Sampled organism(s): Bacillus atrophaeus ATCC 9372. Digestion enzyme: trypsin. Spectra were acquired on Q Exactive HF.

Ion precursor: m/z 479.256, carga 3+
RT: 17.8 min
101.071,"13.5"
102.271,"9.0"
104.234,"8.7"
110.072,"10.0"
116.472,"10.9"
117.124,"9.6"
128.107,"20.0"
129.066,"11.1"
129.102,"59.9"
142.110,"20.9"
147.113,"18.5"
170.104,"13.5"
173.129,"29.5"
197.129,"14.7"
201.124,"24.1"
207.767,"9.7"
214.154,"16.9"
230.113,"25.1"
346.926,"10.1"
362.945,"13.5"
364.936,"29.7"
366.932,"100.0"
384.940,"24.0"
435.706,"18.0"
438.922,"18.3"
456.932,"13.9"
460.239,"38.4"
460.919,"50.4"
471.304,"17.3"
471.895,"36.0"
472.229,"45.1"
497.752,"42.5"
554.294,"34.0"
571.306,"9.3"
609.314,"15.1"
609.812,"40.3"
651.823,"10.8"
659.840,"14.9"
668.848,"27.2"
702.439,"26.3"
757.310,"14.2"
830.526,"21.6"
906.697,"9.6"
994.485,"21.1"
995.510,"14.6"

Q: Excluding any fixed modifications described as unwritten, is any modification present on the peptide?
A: No, none to report.

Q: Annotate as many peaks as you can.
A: 147.11 -> y1, 460.24 -> y4, 994.49 -> y9, 497.75 -> y9^2, 554.29 -> y10^2, 668.85 -> y12^2, 201.12 -> b2, 129.10 -> y1-H2O, 571.31 -> y5-NH3, 609.31 -> y11-H2O^2, 609.81 -> y11-NH3^2, 659.84 -> y12-H2O^2, 173.13 -> a2, 101.07 -> immonium Q, 110.07 -> immonium H

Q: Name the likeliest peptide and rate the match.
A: VTQIGPDHKPSEK [0.99]

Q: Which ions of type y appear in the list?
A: y1, y4, y9, y10 and y12.

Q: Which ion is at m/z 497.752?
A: m/z 497.752 corresponds to y9^2, i.e. the last 9 residues (GPDHKPSEK), charge 2+.

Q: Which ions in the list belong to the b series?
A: b2.

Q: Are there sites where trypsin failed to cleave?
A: Missed cleavages: none.